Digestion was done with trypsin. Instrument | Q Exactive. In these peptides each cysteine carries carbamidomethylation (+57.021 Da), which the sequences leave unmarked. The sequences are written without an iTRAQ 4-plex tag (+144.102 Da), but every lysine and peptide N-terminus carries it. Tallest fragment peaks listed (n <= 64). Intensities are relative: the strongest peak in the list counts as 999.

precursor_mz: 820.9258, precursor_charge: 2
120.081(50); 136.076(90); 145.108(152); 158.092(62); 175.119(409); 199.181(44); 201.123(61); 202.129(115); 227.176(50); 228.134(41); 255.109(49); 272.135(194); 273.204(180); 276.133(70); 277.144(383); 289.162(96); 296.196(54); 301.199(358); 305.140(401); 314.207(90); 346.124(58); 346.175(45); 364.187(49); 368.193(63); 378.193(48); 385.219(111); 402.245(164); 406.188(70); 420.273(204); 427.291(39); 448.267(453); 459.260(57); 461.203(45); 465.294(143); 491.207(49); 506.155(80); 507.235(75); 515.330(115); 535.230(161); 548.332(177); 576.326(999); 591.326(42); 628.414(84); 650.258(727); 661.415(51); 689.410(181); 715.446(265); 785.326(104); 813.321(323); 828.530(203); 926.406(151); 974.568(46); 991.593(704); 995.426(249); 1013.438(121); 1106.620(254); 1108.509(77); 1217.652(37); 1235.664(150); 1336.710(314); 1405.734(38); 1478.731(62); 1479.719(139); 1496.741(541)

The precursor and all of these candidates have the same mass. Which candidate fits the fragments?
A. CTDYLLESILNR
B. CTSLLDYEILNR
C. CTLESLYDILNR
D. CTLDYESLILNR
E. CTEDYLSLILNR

CTEDYLSLILNR (E). The number of matched b and y ions is 8 for A, 8 for B, 8 for C, 12 for D and 18 for E.

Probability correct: 0.99
Peak annotations:
136.076  imm. Y
145.108  cleaved tag
158.092  y1-NH3
175.119  y1
199.181  internal LI-CO
201.123  internal LS
227.176  internal LI
228.134  internal LN
272.135  y2-NH3
277.144  a1
289.162  y2
296.196  internal LSL-H2O
305.140  b1
314.207  internal LSL
346.124  internal TED
346.175  internal YLS-H2O
364.187  internal YLS
378.193  a2
385.219  y3-NH3
402.245  y3
406.188  b2
427.291  internal LSLI
507.235  a3
515.330  y4
535.230  b3
628.414  y5
650.258  b4
715.446  y6
785.326  a5
813.321  b5
828.530  y7
926.406  b6
974.568  y8-NH3
991.593  y8
995.426  b7-H2O
1013.438  b7
1106.620  y9
1108.509  b8-H2O
1217.652  y10-H2O
1235.664  y10
1336.710  y11